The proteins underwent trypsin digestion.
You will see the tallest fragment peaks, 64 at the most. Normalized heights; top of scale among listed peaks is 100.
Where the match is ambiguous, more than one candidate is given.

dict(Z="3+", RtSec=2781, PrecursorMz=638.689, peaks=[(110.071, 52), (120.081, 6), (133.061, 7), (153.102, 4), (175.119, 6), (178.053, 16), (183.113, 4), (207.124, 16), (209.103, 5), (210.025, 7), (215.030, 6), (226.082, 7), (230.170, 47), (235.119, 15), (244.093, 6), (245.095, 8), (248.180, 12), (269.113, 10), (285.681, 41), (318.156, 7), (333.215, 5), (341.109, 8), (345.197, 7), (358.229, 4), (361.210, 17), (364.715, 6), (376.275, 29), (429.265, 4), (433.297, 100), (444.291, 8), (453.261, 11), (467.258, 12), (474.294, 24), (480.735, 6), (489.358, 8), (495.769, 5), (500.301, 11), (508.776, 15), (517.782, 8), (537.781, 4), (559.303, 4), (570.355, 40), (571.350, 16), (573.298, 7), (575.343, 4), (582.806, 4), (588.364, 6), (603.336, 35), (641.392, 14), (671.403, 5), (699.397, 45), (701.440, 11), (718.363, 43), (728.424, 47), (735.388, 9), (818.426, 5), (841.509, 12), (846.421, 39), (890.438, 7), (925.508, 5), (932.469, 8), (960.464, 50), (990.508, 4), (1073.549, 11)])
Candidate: [+229.1629]-MLEDQNLISAHGK[+229.1629]
Chance of being right: 99%
Modified residues: a TMT 6/10/11-plex tag on the N-terminus and a TMT 6/10/11-plex tag on K13
Bond coverage: 12 of 12
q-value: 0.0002
Interpreted peaks: 376.275 is y1 | 433.297 is y2 | 570.355 is y3 | 285.681 is y3++ | 641.392 is y4 | 728.424 is y5 | 364.715 is y5++ | 841.509 is y6 | 361.210 is b1 | 474.294 is b2 | 603.336 is b3 | 718.363 is b4 | 846.421 is b5 | 960.464 is b6 | 1073.549 is b7 | 333.215 is a1 | 575.343 is a3 | 818.426 is a5 | 932.469 is a6 | 209.103 is internal AH | 244.093 is internal DQ | 110.071 is immonium H | 230.170 is intact tag